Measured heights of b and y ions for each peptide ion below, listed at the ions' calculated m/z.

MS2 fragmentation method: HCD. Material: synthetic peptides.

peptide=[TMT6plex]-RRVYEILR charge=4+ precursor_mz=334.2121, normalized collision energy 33
175.119   59.0 (y1), 181.462   12.0 (b2+++), 193.639   2.0 (b1++), 214.485   3.0 (b3+++), 268.840   5.0 (b4+++), 271.690   4.0 (b2++),
288.203   100.0 (y2), 311.854   39.0 (b5+++), 321.224   2.0 (b3++), 349.548   4.0 (b6+++), 386.271   1.0 (b1), 401.287   39.0 (y3),
402.756   6.0 (b4++), 467.277   33.0 (b5++), 474.785   3.0 (y7++), 523.819   3.0 (b6++), 530.330   15.0 (y4), 693.393   7.0 (y5),
792.461   3.0 (y6)

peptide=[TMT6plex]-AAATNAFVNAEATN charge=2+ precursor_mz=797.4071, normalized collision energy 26
133.061   22.6 (y1), 234.108   49.1 (y2), 305.146   22.6 (y3), 372.244   3.8 (b2), 434.188   11.3 (y4), 443.282   7.6 (b3),
505.225   5.7 (y5), 544.329   7.6 (b4), 619.268   13.2 (y6), 658.372   15.1 (b5), 729.409   66.1 (b6), 876.478   92.5 (b7),
975.546   100.0 (b8), 1089.589   32.1 (b9), 1160.626   32.1 (b10), 1289.669   32.1 (b11), 1360.706   18.9 (b12)

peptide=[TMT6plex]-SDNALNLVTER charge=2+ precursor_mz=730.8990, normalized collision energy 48
175.119   100.0 (y1), 304.162   13.0 (y2), 317.202   20.0 (b1), 405.209   12.0 (y3), 432.229   69.0 (b2), 504.278   9.0 (y4),
546.272   58.0 (b3), 617.309   95.0 (b4), 730.393   39.0 (b5), 731.405   17.0 (y6), 844.436   57.0 (b6), 915.526   4.0 (y8),
957.520   6.0 (b7), 1029.569   15.0 (y9), 1144.596   1.0 (y10), 1286.679   2.0 (b10)

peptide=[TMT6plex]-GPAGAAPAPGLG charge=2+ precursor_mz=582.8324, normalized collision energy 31
189.123   9.0 (y2), 246.145   5.0 (y3), 287.192   1.0 (b1), 343.198   100.0 (y4), 414.235   2.0 (y5), 455.282   2.0 (b3),
511.287   7.0 (y6), 512.303   6.0 (b4), 583.340   95.0 (b5), 653.362   3.0 (y8), 654.377   66.0 (b6), 751.430   5.0 (b7),
822.467   87.0 (b8), 976.541   12.0 (b10)

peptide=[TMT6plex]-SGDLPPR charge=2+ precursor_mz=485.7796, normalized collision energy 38
175.119   13.0 (y1), 272.172   5.0 (y2), 317.202   3.0 (b1), 369.224   16.0 (y3), 374.224   2.0 (b2), 482.309   77.0 (y4),
489.251   100.0 (b3), 602.335   39.0 (b4), 654.357   2.0 (y6), 699.387   3.0 (b5)

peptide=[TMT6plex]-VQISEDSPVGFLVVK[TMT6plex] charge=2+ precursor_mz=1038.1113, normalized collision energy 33
329.239   53.0 (b1), 376.276   100.0 (y1), 457.297   62.0 (b2), 475.344   65.0 (y2), 570.381   47.0 (b3), 574.413   42.0 (y3),
657.413   19.0 (b4), 687.497   21.0 (y4), 786.456   20.0 (b5), 834.565   8.0 (y5), 891.586   30.0 (y6), 901.483   94.0 (b6),
988.515   41.0 (b7), 990.655   3.0 (y7), 1085.568   3.0 (b8), 1087.708   34.0 (y8), 1174.740   47.0 (y9), 1184.636   16.0 (b9),
1241.657   12.0 (b10), 1289.767   9.0 (y10), 1388.726   10.0 (b11), 1418.809   6.0 (y11), 1501.810   10.0 (b12), 1505.841   14.0 (y12),
1600.878   9.0 (b13), 1618.925   4.0 (y13), 1699.947   5.0 (b14), 1746.984   4.0 (y14)

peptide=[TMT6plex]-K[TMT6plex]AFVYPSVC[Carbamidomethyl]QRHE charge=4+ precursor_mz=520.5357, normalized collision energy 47
148.060   3.0 (y1), 285.119   11.0 (y2), 294.218   10.0 (b1++), 329.736   34.0 (b2++), 365.158   1.0 (y5++), 403.270   100.0 (b3++),
441.220   3.0 (y3), 452.805   48.0 (b4++), 534.336   16.0 (b5++), 569.279   3.0 (y4), 587.428   4.0 (b1), 658.465   3.0 (b2),
729.310   9.0 (y5), 805.534   5.0 (b3), 828.378   3.0 (y6), 904.602   3.0 (b4), 915.410   3.0 (y7), 1012.463   2.0 (y8),
1067.665   1.0 (b5)

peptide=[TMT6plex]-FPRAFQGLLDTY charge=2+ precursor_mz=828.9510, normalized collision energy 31
182.081   4.0 (y1), 283.129   7.0 (y2), 377.239   8.0 (b1), 488.782   2.0 (b6++), 517.293   4.0 (b7++), 573.835   13.0 (b8++),
630.377   14.0 (b9++), 687.890   100.0 (b10++), 738.414   16.0 (b11++), 848.498   1.0 (b5), 976.557   2.0 (b6), 1033.578   2.0 (b7),
1146.662   5.0 (b8), 1259.746   3.0 (b9), 1280.663   9.0 (y11), 1374.773   5.0 (b10)

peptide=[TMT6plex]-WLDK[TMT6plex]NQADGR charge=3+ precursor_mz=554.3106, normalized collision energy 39
175.119   12.0 (y1), 232.140   100.0 (y2), 347.167   2.0 (y3), 416.250   10.0 (b1), 418.204   3.0 (y4), 501.313   5.0 (b4++),
509.286   20.0 (y7++), 529.334   5.0 (b2), 546.263   2.0 (y5), 558.334   8.0 (b5++), 566.799   3.0 (y8++), 622.364   10.0 (b6++),
623.341   10.0 (y9++), 644.361   16.0 (b3), 657.882   5.0 (b7++), 660.306   2.0 (y6), 715.396   50.0 (b8++), 743.906   8.0 (b9++)

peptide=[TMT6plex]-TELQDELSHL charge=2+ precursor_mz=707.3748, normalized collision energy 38
132.102   2.0 (y1), 269.161   91.0 (y2), 331.218   14.0 (b1), 356.193   32.0 (y3), 460.260   33.0 (b2), 469.277   7.0 (y4),
573.345   32.0 (b3), 598.320   5.0 (y5), 641.827   10.0 (b9++), 701.403   33.0 (b4), 713.346   4.0 (y6), 816.430   87.0 (b5),
945.473   100.0 (b6), 1058.557   47.0 (b7), 1145.589   44.0 (b8)

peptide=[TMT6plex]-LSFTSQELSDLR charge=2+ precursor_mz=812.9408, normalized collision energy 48
175.119   96.0 (y1), 288.203   100.0 (y2), 343.254   40.0 (b1), 403.230   2.0 (y3), 430.286   43.0 (b2), 490.262   1.0 (y4),
577.355   23.0 (b3), 603.346   2.0 (y5), 678.402   14.0 (b4), 765.434   6.0 (b5), 893.493   4.0 (b6), 1022.536   3.0 (b7)

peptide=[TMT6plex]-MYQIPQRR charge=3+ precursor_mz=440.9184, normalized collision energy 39
166.114   2.3 (y2++), 175.119   100.0 (y1), 230.143   1.2 (y3++), 278.669   45.3 (y4++), 331.220   3.5 (y2), 335.211   7.0 (y5++),
361.211   76.8 (b1), 399.241   14.0 (y6++), 459.279   4.7 (y3), 480.772   20.9 (y7++), 524.274   95.4 (b2), 556.331   40.7 (y4),
573.818   7.0 (b7++), 652.333   72.1 (b3), 669.415   3.5 (y5), 765.417   8.1 (b4), 960.537   1.2 (y7)

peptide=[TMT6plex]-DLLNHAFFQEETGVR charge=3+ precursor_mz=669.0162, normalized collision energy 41
175.119   13.0 (y1), 274.187   1.0 (y2), 331.209   4.0 (y3), 345.197   18.0 (b1), 411.737   26.0 (b5++), 432.257   12.0 (y4),
447.256   11.0 (b6++), 458.281   27.0 (b2), 520.790   3.0 (b7++), 561.299   9.0 (y5), 571.365   32.0 (b3), 685.408   100.0 (b4),
690.342   8.0 (y6), 818.400   10.0 (y7), 822.467   2.0 (b5), 965.469   17.0 (y8), 1112.537   19.0 (y9), 1183.574   9.0 (y10)